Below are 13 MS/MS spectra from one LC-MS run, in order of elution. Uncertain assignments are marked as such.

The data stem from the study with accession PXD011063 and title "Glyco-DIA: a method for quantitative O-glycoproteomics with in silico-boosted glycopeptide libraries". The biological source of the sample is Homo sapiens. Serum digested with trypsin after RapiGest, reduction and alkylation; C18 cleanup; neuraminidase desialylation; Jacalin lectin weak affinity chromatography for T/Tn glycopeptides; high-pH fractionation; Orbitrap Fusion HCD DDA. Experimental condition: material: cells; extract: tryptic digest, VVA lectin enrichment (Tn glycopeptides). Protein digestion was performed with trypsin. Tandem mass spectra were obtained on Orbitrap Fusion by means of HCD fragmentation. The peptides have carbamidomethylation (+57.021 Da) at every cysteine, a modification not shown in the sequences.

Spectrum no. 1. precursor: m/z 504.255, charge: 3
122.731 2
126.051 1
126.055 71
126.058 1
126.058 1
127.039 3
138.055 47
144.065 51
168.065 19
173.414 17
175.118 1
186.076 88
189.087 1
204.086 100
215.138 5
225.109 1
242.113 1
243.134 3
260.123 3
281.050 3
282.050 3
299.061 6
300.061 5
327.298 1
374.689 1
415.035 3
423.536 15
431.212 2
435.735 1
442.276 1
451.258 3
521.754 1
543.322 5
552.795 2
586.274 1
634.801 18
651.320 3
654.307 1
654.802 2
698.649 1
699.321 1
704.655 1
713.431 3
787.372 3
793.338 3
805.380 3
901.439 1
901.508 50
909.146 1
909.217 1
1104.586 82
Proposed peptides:
1. TSAVTPAVR, carrying O-linked sugar of composition HexNAc3 (+609.238 Da) at an undetermined site (0.90)
Ion assignments: 204.09 = oxonium HexNAc, 186.08 = oxonium HexNAc-H2O, 1104.59 = Y1, 144.07 = oxonium HexNAc fragment, 901.51 = Y0, 138.06 = oxonium HexNAc fragment, 168.07 = oxonium HexNAc-2H2O, 543.32 = y5, 451.26 = Y0++, 260.12 = b3, 713.43 = y7, 552.80 = Y1++, 442.28 = y4, 189.09 = b2, 242.11 = b3-H2O, 175.12 = y1

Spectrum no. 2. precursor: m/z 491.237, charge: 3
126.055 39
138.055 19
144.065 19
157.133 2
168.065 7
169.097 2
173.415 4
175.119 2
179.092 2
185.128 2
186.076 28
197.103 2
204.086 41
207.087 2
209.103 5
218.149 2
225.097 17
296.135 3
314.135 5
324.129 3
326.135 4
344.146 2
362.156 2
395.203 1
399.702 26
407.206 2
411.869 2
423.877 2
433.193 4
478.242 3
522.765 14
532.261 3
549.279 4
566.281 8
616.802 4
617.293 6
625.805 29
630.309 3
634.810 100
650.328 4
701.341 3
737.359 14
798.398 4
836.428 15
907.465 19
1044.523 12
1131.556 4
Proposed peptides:
1. HSHAVSTAAMTR, carrying O-linked sugar of composition HexNAc1 (+203.079 Da) at an undetermined site (0.90)
Ion assignments: 634.81 = Y0++, 204.09 = oxonium HexNAc, 186.08 = oxonium HexNAc-H2O, 907.47 = y9, 144.07 = oxonium HexNAc fragment, 138.06 = oxonium HexNAc fragment, 225.10 = b2, 836.43 = y8, 737.36 = y7, 522.77 = y10++, 1044.52 = y10, 566.28 = y11++, 168.07 = oxonium HexNAc-2H2O, 209.10 = int HA, 433.19 = b4, 1131.56 = y11, 650.33 = y6, 549.28 = y5, 532.26 = b5, 478.24 = y4, 296.14 = int SHA, 344.15 = b3-H2O, 175.12 = y1, 362.16 = b3, 197.10 = a2, 207.09 = b2-H2O, 407.21 = y3, 395.20 = int SHAV

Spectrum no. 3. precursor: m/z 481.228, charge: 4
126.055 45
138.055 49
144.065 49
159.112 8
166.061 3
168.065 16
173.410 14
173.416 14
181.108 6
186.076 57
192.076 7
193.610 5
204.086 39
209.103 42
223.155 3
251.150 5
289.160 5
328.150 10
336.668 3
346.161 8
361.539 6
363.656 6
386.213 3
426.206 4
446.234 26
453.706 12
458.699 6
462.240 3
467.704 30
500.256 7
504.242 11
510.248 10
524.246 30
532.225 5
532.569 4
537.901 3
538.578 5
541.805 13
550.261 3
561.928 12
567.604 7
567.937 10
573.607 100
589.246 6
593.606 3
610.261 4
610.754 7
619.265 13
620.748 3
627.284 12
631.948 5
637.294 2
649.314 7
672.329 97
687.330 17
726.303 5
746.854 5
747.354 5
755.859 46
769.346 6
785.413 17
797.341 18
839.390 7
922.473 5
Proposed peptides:
1. AHHGEAGHHLPEPSSR with O-linked sugar of composition HexNAc1 (+203.079 Da) (unlocalised) (0.90)
Ion assignments: 573.61 = Y0+++, 672.33 = y6, 186.08 = oxonium HexNAc-H2O, 138.06 = oxonium HexNAc fragment, 144.07 = oxonium HexNAc fragment, 755.86 = y14++, 209.10 = b2, 204.09 = oxonium HexNAc, 524.25 = b10++, 467.70 = b9++, 446.23 = y4, 797.34 = b8, 687.33 = y13++, 785.41 = y7, 168.07 = oxonium HexNAc-2H2O, 504.24 = y14+++, 328.15 = b3-H2O, 346.16 = b3, 458.70 = b9-H2O++, 769.35 = a8, 181.11 = a2, 747.35 = y14-H2O++ M+1, 251.15 = int HL, 746.85 = y14-H2O++, 922.47 = y8, 532.23 = b5, 336.67 = y6++, 223.16 = int HL-CO, 550.26 = y10-NH3++, 637.29 = b12++

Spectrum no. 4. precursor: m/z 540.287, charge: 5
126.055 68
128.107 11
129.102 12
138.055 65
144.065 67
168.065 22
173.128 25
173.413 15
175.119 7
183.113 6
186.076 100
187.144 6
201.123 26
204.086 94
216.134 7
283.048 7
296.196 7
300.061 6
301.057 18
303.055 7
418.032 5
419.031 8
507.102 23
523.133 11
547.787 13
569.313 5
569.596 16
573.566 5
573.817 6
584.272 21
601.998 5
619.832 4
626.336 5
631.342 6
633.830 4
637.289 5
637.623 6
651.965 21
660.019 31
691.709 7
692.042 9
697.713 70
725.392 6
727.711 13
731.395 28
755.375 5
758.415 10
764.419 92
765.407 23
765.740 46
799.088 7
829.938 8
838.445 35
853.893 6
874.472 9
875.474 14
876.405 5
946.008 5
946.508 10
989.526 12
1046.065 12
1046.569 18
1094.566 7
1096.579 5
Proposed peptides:
1. VTLSSKPQALATPNKEEHGKR with O-linked sugar of composition HexNAc2 (+406.159 Da) (unlocalised) (0.90)
Ion assignments: 186.08 = oxonium HexNAc-H2O, 204.09 = oxonium HexNAc, 764.42 = Y0+++, 697.71 = y19+++, 144.07 = oxonium HexNAc fragment, 138.06 = oxonium HexNAc fragment, 838.45 = y15++, 660.02 = y18+++, 731.40 = y20+++, 201.12 = b2, 173.13 = a2, 168.07 = oxonium HexNAc-2H2O, 1046.57 = y19++ M+1, 547.79 = y9++, 989.53 = y18++, 1046.07 = y19++, 946.51 = y17++ M+1, 829.94 = y15-NH3++, 419.03 = y19^5, 1094.57 = y9, 296.20 = b3-H2O, 216.13 = int SK, 175.12 = y1, 183.11 = b2-H2O, 573.82 = Y0++++ M+1, 602.00 = y16+++, 573.57 = Y0++++, 946.01 = y17++, 755.38 = y6, 626.34 = y5, 633.83 = y11++

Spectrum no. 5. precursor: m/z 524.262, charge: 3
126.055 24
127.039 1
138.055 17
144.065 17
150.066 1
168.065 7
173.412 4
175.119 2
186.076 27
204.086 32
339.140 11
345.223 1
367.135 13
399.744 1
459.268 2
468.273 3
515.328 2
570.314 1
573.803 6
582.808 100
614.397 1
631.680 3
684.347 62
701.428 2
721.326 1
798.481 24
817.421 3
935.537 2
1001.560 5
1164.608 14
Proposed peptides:
1. GGDHPS[+406.1587]VAVGIR (0.90)
Ion assignments: 582.81 = Y0++, 684.35 = Y1++, 204.09 = oxonium HexNAc, 186.08 = oxonium HexNAc-H2O, 798.48 = y8, 144.07 = oxonium HexNAc fragment, 138.06 = oxonium HexNAc fragment, 1164.61 = Y0, 367.14 = b4, 339.14 = a4, 168.07 = oxonium HexNAc-2H2O, 468.27 = y9++, 935.54 = y9, 515.33 = y5, 175.12 = y1, 701.43 = y7, 459.27 = y9-H2O++, 399.74 = y8++, 345.22 = y3, 614.40 = y6, 721.33 = b8

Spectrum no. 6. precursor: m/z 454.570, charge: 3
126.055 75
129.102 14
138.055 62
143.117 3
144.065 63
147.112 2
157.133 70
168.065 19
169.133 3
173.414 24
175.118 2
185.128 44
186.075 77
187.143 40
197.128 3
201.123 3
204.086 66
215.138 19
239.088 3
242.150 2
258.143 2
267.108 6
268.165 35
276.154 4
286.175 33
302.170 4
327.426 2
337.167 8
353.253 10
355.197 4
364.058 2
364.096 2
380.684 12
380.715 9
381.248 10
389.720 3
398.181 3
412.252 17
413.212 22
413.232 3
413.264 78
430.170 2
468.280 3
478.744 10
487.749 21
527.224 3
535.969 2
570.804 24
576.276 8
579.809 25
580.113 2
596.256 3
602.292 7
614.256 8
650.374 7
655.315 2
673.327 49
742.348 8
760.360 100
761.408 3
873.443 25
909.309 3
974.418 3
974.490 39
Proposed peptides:
1. ALTISPYHEK and O-linked sugar of composition HexNAc1 (+203.079 Da), position not fixed by the fragments (0.90)
Ion assignments: 760.36 = y6, 186.08 = oxonium HexNAc-H2O, 157.13 = a2, 204.09 = oxonium HexNAc, 144.07 = oxonium HexNAc fragment, 138.06 = oxonium HexNAc fragment, 673.33 = y5, 185.13 = b2, 187.14 = int LT-CO, 974.49 = y8, 268.17 = b3-H2O, 286.18 = b3, 579.81 = Y0++, 873.44 = y7, 413.21 = y3, 487.75 = y8++, 168.07 = oxonium HexNAc-2H2O, 215.14 = int LT, 129.10 = y1-H2O, 380.68 = y6++, 478.74 = y8-H2O++, 381.25 = b4-H2O, 337.17 = y5++, 576.28 = y4, 742.35 = y6-H2O, 267.11 = int HE, 276.15 = y2, 302.17 = int TIS, 527.22 = int PYHE, 468.28 = b5-H2O, 398.18 = int PYH, 201.12 = int IS, 197.13 = int LT-H2O, 258.14 = y2-H2O, 147.11 = y1, 430.17 = int YHE, 655.32 = y5-H2O

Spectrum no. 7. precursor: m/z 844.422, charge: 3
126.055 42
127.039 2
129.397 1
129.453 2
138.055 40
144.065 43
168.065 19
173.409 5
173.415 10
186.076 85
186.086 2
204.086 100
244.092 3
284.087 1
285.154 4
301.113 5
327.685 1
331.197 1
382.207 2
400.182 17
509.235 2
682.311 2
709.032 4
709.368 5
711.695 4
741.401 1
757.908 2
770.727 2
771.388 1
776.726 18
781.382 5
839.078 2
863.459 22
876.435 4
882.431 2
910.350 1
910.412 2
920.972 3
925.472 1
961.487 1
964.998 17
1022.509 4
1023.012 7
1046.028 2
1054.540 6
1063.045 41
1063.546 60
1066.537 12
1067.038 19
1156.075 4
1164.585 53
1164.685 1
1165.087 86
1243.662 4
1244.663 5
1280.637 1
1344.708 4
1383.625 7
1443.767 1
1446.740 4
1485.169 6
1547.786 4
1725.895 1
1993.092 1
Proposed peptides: unassigned

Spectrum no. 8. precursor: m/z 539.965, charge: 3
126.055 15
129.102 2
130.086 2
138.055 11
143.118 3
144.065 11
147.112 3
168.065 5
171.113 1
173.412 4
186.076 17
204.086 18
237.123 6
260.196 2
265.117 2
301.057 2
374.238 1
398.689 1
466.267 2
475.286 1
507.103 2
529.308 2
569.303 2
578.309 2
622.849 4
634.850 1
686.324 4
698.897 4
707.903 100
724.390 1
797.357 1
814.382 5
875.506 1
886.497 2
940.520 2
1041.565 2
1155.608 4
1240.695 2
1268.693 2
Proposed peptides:
1. GLTTRPGSGLTNIK + O-linked sugar of composition HexNAc1 (+203.079 Da) (site open) (0.90)
Ion assignments: 707.90 = Y0++, 204.09 = oxonium HexNAc, 186.08 = oxonium HexNAc-H2O, 144.07 = oxonium HexNAc fragment, 138.06 = oxonium HexNAc fragment, 168.07 = oxonium HexNAc-2H2O, 622.85 = y12++, 1155.61 = b12, 143.12 = a2, 147.11 = y1, 886.50 = y9, 529.31 = b5, 130.09 = y1-NH3, 940.52 = b10, 569.30 = b12-H2O++, 578.31 = b12++, 1268.69 = b13, 1041.57 = b11, 129.10 = y1-H2O, 260.20 = y2, 1240.70 = a13, 634.85 = b13++, 374.24 = y3, 171.11 = b2, 475.29 = y4

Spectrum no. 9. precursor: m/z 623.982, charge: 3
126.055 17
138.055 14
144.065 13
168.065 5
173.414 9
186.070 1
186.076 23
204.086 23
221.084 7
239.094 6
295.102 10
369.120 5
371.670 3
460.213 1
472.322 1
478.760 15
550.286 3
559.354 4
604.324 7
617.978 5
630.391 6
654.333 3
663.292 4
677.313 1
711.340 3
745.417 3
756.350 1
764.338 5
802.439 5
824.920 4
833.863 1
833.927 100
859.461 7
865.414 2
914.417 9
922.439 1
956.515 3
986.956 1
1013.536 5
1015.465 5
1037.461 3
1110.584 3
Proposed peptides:
1. RSESPPGPGGDASLLAR with O-linked sugar of composition HexNAc1 (+203.079 Da) (unlocalised) (0.90)
Ion assignments: 833.93 = Y0++, 204.09 = oxonium HexNAc, 186.08 = oxonium HexNAc-H2O, 478.76 = y10++, 138.06 = oxonium HexNAc fragment, 144.07 = oxonium HexNAc fragment, 604.32 = y13++, 859.46 = y9, 630.39 = y6, 802.44 = y8, 1013.54 = y11, 168.07 = oxonium HexNAc-2H2O, 559.35 = y5, 711.34 = b7, 745.42 = y7, 1037.46 = b11, 956.52 = y10, 1110.58 = y12, 865.41 = b9, 460.21 = b4, 472.32 = y4, 922.44 = b10

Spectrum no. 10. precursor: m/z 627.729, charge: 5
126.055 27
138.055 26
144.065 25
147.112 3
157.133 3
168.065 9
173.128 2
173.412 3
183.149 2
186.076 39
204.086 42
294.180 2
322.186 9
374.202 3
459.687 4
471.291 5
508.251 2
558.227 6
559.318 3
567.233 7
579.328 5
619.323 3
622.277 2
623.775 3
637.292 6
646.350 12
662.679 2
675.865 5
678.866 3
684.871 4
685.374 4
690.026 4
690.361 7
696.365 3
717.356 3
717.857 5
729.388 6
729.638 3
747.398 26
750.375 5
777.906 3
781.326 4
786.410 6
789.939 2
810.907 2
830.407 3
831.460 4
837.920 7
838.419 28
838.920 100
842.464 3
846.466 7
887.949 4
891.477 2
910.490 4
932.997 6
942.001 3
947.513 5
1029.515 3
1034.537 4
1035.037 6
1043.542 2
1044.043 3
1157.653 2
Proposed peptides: no confident match

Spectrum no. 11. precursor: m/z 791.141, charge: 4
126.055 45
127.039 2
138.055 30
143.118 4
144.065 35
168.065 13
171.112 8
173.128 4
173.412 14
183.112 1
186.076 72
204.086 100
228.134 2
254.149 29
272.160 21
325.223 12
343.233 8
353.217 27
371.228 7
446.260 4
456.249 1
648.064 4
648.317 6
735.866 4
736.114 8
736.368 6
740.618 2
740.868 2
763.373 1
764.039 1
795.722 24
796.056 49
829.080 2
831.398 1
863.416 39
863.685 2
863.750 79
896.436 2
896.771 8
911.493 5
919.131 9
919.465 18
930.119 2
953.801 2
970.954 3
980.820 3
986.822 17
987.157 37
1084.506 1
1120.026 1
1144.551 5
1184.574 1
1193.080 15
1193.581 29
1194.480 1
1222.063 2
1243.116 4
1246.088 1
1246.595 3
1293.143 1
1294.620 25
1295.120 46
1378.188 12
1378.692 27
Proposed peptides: unknown

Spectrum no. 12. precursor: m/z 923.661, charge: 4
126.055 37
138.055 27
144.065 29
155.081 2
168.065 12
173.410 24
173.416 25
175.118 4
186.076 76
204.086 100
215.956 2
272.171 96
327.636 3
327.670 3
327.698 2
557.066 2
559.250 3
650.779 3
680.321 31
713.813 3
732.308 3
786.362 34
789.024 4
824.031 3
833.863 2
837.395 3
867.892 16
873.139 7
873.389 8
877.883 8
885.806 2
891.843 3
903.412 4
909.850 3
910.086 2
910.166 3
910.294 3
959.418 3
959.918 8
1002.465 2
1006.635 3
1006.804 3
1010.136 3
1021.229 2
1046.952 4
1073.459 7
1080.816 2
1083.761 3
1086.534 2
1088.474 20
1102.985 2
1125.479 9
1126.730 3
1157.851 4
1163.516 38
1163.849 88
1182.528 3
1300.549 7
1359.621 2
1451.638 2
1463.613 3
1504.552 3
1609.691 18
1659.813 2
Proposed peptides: unassigned

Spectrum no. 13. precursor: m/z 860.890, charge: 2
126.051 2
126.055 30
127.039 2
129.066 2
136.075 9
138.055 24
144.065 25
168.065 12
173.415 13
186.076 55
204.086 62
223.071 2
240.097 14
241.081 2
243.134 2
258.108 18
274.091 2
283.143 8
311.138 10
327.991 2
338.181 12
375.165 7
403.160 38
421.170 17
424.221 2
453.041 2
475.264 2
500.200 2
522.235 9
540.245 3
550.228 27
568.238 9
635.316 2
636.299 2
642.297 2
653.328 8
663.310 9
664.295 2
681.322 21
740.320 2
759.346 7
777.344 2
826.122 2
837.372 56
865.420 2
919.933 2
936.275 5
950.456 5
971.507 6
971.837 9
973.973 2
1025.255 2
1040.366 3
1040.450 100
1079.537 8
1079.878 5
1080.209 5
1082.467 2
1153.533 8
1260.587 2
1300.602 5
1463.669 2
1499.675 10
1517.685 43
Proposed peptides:
1. EQYFIPGT[+203.0794]EDYR (0.90)
Ion assignments: 204.09 = oxonium HexNAc, 837.37 = y7, 186.08 = oxonium HexNAc-H2O, 1517.69 = Y0, 403.16 = b3-H2O, 550.23 = b4-H2O, 144.07 = oxonium HexNAc fragment, 138.06 = oxonium HexNAc fragment, 681.32 = b5, 258.11 = b2, 421.17 = b3, 240.10 = b2-H2O, 338.18 = y2, 168.07 = oxonium HexNAc-2H2O, 311.14 = int YF, 568.24 = b4, 136.08 = imm Y, 663.31 = b5-H2O, 283.14 = int YF-CO, 653.33 = a5, 759.35 = Y0++, 950.46 = y8, 540.25 = a4, 1260.59 = y10, 241.08 = b2-NH3, 424.22 = int YFI, 664.30 = b5-NH3, 500.20 = int PGTED, 740.32 = y6